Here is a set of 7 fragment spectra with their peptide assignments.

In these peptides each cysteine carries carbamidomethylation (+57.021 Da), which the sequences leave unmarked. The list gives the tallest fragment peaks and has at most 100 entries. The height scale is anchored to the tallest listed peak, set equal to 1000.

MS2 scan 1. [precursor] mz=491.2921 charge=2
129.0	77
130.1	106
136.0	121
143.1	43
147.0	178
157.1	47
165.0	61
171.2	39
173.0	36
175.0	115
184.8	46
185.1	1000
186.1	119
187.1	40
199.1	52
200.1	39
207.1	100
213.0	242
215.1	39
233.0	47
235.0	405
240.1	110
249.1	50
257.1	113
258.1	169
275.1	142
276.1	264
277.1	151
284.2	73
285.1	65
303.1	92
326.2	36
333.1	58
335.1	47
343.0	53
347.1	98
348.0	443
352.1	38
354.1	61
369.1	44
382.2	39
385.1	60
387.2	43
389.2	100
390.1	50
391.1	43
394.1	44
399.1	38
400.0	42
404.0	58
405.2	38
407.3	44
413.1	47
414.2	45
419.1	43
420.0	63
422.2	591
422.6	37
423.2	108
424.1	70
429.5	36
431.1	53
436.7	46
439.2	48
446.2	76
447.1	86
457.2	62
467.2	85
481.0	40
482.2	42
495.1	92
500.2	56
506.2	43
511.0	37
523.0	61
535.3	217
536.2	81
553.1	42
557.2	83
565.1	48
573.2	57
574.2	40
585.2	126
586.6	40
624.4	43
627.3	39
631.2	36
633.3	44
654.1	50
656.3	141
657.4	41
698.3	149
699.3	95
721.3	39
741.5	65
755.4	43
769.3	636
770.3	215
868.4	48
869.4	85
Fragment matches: {"147.0": "y1 +K", "275.1": "y2 +Q", "422.2": "y3 +F", "535.3": "y4 +I", "698.3": "y5 +Y", "769.3": "y6 +A", "868.4": "y7 +V", "213.0": "b2 +LV", "284.2": "b3 +A", "447.1": "b4 +Y", "129.0": "y1-H2O", "257.1": "y2-H2O", "258.1": "y2-NH3", "185.1": "a2", "136.0": "imm. Y", "536.2": "y4 M+1", "770.3": "y6 M+1"}
Possible identities:
* LVAYIFQK (0.99)
Modified residues: none
Measured neutral mass: 980.570 Da
Residues whose order the peaks leave open: none

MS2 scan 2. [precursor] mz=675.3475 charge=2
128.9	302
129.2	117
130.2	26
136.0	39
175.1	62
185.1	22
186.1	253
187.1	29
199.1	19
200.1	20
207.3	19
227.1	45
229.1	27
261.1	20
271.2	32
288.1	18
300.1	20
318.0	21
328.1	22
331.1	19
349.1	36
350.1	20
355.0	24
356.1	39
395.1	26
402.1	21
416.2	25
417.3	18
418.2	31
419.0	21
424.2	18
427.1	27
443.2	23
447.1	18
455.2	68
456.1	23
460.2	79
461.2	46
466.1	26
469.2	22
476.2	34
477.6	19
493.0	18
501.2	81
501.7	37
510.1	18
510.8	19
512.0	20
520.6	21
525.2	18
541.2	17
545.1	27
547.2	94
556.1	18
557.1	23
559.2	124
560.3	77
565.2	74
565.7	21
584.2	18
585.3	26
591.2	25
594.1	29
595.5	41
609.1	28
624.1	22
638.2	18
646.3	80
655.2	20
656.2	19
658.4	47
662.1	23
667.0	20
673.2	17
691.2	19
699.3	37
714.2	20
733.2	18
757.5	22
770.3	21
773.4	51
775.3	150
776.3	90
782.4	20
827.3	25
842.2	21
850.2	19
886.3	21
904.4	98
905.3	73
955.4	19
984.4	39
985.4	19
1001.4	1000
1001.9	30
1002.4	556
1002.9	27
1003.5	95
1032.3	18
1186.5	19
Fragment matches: {"175.1": "y1 +R", "288.1": "y2 +I", "476.2": "y4 +GM", "547.2": "y5 +A", "646.3": "y6 +V", "775.3": "y7 +E", "904.4": "y8 +E", "1001.4": "y9 +P", "501.2": "y9(2+)", "565.2": "y10(2+) +K", "349.1": "b3 +YGK", "271.2": "y2-NH3", "984.4": "y9-NH3", "557.1": "b5-H2O", "418.2": "a4", "776.3": "y7 M+1", "985.4": "y9-NH3 M+1"}
Possible identities:
* YGKPEEVAGMIR (0.99)
Modified residues: none
Measured neutral mass: 1348.680 Da
Residues whose order the peaks leave open: Y1-G2, G9-M10

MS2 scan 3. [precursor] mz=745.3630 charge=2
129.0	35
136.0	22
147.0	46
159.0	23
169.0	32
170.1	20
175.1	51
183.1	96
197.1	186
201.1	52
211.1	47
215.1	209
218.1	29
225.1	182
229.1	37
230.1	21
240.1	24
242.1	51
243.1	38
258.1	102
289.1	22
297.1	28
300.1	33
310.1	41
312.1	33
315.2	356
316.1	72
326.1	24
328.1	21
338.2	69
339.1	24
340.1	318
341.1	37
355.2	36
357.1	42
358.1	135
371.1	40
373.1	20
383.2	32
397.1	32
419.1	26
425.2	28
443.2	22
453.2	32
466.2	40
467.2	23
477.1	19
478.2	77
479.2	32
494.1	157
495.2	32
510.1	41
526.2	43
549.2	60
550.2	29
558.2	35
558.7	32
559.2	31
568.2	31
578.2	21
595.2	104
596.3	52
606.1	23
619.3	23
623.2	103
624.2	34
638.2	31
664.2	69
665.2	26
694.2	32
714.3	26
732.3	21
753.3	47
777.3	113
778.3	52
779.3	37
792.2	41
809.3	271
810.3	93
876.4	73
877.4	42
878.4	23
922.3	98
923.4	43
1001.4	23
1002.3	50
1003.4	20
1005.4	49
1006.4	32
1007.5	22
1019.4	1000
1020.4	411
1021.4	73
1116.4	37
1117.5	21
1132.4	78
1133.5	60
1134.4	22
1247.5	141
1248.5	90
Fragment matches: {"175.1": "y1 +R", "494.1": "y4 +GMM", "623.2": "y5 +E", "809.3": "y6 +W", "922.3": "y7 +L", "1019.4": "y8 +P", "1132.4": "y9 +L", "1247.5": "y10 +D", "243.1": "b2 +EI", "358.1": "b3 +D", "568.2": "b5 +LP", "289.1": "y2-NH3", "419.1": "y3-H2O", "477.1": "y4-NH3", "606.1": "y5-NH3", "792.2": "y6-NH3", "1001.4": "y8-H2O", "225.1": "b2-H2O", "340.1": "b3-H2O", "453.2": "b4-H2O", "215.1": "a2", "443.2": "a4", "159.0": "imm. W", "495.2": "y4 M+1", "810.3": "y6 M+1", "923.4": "y7 M+1", "1020.4": "y8 M+1", "1133.5": "y9 M+1", "1248.5": "y10 M+1"}
Possible identities:
* EIDLPLWEGMMR (0.99)
Modified residues: none
Measured neutral mass: 1488.711 Da
Residues whose order the peaks leave open: E1-I2, G9-M11

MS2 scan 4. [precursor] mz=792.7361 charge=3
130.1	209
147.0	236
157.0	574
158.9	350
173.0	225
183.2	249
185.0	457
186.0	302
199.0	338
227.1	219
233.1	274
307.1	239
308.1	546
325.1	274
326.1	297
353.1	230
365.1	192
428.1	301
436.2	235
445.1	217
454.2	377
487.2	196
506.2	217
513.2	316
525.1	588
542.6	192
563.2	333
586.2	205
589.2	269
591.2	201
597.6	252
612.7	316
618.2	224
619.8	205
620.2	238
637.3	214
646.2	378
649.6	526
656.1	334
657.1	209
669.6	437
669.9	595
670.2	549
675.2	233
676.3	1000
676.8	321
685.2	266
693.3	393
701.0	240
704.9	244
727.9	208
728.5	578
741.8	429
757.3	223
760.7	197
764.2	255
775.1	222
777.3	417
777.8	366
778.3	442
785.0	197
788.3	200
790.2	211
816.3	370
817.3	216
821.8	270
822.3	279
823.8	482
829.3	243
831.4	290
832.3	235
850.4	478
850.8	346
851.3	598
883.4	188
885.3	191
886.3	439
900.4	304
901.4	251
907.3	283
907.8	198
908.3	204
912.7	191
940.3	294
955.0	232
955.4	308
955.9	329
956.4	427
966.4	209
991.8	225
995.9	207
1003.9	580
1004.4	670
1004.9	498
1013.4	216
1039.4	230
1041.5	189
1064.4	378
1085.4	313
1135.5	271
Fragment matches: {"147.0": "y1 +K", "307.1": "y2 +C", "454.2": "y3 +F", "525.1": "y4 +A", "656.1": "y5 +M", "883.4": "y7 +NI", "1039.4": "y9 +GV", "822.3": "y15(2+)", "850.4": "y16(2+) +G", "907.3": "y17(2+) +I", "955.9": "y18(2+) +P", "1004.4": "y19(2+) +P", "831.4": "b9", "669.6": "b14(2+)", "130.1": "y1-NH3", "436.2": "y3-H2O", "353.1": "b4-NH3"}
Possible identities:
* ANPSPPIGPALGQHGVNIMAFCK (0.90)
Modified residues: only the fixed ones
Measured neutral mass: 2375.186 Da
Residues whose order the peaks leave open: A1-S4, A10-H14, G15-V16, N17-I18

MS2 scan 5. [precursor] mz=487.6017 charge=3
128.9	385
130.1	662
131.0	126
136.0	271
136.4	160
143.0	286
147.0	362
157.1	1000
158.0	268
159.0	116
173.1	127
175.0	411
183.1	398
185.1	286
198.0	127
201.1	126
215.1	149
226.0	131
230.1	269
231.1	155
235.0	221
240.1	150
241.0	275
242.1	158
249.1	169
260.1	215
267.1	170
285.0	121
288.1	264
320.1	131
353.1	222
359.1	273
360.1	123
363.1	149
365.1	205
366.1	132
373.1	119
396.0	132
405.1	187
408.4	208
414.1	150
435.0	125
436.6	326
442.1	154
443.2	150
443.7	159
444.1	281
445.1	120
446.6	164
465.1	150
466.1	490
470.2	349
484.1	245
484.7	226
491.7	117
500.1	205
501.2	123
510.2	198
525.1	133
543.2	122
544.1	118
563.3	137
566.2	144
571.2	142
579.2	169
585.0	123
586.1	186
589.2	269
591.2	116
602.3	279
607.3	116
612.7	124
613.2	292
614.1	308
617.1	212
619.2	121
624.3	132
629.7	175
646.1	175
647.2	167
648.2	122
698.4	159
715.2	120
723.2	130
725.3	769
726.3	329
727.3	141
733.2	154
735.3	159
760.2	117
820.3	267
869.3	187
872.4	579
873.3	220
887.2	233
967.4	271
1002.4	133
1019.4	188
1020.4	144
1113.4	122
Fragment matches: {"147.0": "y1 +K", "260.1": "y2 +I", "510.2": "y4 +HL", "624.3": "y5 +N", "725.3": "y6 +T", "363.1": "y6(2+)", "872.4": "y7 +F", "436.6": "y7(2+)", "1019.4": "y8 +F", "185.1": "b2 +AL", "442.1": "b4 +QE", "589.2": "b5 +F", "607.3": "y5-NH3", "571.2": "b5-H2O", "157.1": "a2", "726.3": "y6 M+1", "873.3": "y7 M+1", "1020.4": "y8 M+1"}
Possible identities:
* ALQEFFTNHLIK (0.99)
Modified residues: none
Measured neutral mass: 1459.783 Da
Residues whose order the peaks leave open: A1-L2, Q3-E4, H9-L10

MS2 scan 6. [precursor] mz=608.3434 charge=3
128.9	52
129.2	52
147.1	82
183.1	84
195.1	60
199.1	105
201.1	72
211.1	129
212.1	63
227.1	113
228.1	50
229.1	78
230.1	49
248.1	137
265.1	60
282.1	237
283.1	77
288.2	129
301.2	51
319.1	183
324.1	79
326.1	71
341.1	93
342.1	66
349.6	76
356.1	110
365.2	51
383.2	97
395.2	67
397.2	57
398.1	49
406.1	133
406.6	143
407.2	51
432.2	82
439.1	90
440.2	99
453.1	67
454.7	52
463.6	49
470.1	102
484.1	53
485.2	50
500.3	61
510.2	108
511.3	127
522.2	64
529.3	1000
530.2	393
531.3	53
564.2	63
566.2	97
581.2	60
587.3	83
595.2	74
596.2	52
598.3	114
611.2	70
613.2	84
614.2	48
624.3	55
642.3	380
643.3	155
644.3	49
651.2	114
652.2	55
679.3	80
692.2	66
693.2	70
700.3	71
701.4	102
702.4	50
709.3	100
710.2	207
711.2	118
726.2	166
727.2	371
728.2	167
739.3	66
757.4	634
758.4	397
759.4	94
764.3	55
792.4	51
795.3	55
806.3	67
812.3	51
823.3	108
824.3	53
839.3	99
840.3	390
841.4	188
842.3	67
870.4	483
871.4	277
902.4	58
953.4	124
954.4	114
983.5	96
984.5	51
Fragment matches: {"147.1": "y1 +K", "248.1": "y2 +T", "319.1": "y3 +A", "432.2": "y4 +L", "529.3": "y5 +P", "642.3": "y6 +L", "757.4": "y7 +D", "870.4": "y8 +I", "983.5": "y9 +I", "613.2": "y11(2+) +EI", "341.1": "b3 +NPE", "470.1": "b4 +E", "598.3": "b5 +K", "727.2": "b6 +E", "840.3": "b7 +I", "953.4": "b8 +I", "839.3": "b15(2+)", "511.3": "y5-H2O", "739.3": "y7-H2O", "324.1": "b3-NH3", "453.1": "b4-NH3", "581.2": "b5-NH3", "709.3": "b6-H2O", "710.2": "b6-NH3", "823.3": "b7-NH3", "530.2": "y5 M+1", "643.3": "y6 M+1", "711.2": "b6-NH3 M+1", "728.2": "b6 M+1", "758.4": "y7 M+1", "824.3": "b7-NH3 M+1", "841.4": "b7 M+1", "871.4": "y8 M+1", "984.5": "y9 M+1"}
Possible identities:
* NPEEKEIIIDLPLATK (0.99)
Modified residues: none
Measured neutral mass: 1822.008 Da
Residues whose order the peaks leave open: N1-E3

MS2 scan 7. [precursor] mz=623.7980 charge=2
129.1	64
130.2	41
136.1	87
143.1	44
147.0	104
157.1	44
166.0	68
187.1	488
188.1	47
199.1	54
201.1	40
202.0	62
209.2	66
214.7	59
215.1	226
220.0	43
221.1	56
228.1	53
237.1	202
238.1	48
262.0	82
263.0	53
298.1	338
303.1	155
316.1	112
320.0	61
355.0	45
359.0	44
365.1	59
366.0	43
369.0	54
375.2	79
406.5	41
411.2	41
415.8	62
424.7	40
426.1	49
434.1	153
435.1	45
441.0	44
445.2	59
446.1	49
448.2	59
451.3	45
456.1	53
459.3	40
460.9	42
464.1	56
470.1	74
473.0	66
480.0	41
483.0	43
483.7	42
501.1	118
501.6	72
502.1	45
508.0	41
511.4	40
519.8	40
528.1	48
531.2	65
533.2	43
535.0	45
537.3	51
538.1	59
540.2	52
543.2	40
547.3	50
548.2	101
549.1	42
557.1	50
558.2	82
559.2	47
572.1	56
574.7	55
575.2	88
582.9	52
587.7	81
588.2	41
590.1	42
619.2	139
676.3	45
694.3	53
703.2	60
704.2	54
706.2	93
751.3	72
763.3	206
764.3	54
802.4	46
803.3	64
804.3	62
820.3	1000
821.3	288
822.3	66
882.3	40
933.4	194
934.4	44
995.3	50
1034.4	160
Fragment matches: {"147.0": "y1 +K", "262.0": "y2 +D", "375.2": "y3 +I", "694.3": "y6 +GFD", "751.3": "y7 +G", "882.3": "y8 +M", "237.1": "b2 +VH", "365.1": "b3 +Q", "129.1": "y1-H2O", "619.2": "y5-H2O", "676.3": "y6-H2O", "209.2": "a2"}
Possible identities:
* VHQMGGFDIDK (0.90)
Modified residues: none
Measured neutral mass: 1245.581 Da
Residues whose order the peaks leave open: V1-H2, G6-D8

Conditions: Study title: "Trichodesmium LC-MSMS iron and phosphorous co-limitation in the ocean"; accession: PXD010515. Organism(s): Trichodesmium erythraeum IMS101. Conditions of this sample: strain: IMS101. Digested with trypsin. Recorded on Orbitrap Fusion. MS2 resolution: low (0.5 m/z tolerance).